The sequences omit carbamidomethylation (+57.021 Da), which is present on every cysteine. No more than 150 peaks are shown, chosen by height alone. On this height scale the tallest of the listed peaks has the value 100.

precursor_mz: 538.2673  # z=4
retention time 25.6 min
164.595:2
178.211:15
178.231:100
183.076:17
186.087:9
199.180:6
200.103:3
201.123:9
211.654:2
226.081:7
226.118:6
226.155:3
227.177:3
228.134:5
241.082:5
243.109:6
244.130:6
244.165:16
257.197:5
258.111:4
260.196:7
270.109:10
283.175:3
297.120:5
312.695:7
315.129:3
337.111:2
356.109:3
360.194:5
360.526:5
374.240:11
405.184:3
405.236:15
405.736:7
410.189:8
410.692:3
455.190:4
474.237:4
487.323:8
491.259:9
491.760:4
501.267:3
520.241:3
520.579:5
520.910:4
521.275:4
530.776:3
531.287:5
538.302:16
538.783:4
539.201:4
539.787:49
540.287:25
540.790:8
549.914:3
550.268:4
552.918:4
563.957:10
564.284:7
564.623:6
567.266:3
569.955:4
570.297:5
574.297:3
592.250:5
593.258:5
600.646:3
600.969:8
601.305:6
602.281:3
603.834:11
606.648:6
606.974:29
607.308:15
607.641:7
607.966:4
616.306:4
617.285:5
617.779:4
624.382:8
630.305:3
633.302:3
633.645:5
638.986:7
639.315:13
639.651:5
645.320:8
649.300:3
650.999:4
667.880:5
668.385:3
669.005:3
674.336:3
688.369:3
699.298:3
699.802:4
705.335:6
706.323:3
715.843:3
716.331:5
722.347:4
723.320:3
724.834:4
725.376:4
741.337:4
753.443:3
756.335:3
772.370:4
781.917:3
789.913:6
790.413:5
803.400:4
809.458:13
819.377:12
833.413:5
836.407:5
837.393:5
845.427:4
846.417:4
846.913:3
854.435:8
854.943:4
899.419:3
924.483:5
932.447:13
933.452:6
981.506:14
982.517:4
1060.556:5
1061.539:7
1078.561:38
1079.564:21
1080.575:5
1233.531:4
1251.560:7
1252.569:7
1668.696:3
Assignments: 183.076 b2-H2O+ | 186.087 int GGA | 244.165 y4++ | 260.196 y2+ | 270.109 int PGD | 283.175 int KPG | 297.120 b3-H2O+ | 312.695 y5++ | 315.129 b3+ | 360.194 y11+++ | 360.526 y11+++ isotope | 374.240 y3+ | 405.236 y8++ | 405.736 y8++ isotope | 455.190 int PGDGGA | 487.323 y4+ | 491.259 y10++ | 491.760 y10++ isotope | 501.267 int EDKK | 530.776 y11-H2O++ | 569.955 y16+++ | 603.834 y12++ | 624.382 y5+ | 667.880 y13++ | 668.385 y13++ isotope | 674.336 y19+++ | 699.802 b13++ | 789.913 y15++ | 790.413 y15++ isotope | 809.458 y8+ | 845.427 y16-H2O++ | 854.435 y16++ | 854.943 y16++ isotope | 924.483 y9+ | 981.506 y10+ | 982.517 y10+ isotope | 1060.556 y11-H2O+ | 1061.539 y11-NH3+ | 1078.561 y11+ | 1079.564 y11+ isotope | 1080.575 y11+ 2nd isotope
Likeliest peptide: (+42.01)-SANQEEDKKPGDGGAHINLK
Certainty: very high
Modifications: acetylation on the N-terminus; Monoisotopic mass: 2149.0400 Da; Mass error: +0.1 ppm; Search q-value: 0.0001; Observed mass: 2149.040 Da; Order taken from the database: A2-N3, E6-D7, G14-A15, L19-K20

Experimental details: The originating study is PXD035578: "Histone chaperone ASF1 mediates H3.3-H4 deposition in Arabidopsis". The sample was prepared from Arabidopsis thaliana. Experimental condition: strain: Col-0; method: IP-MS, 140 min gradient, Orbitrap. Protease used: trypsin. The technique used to fragment the peptides was HCD.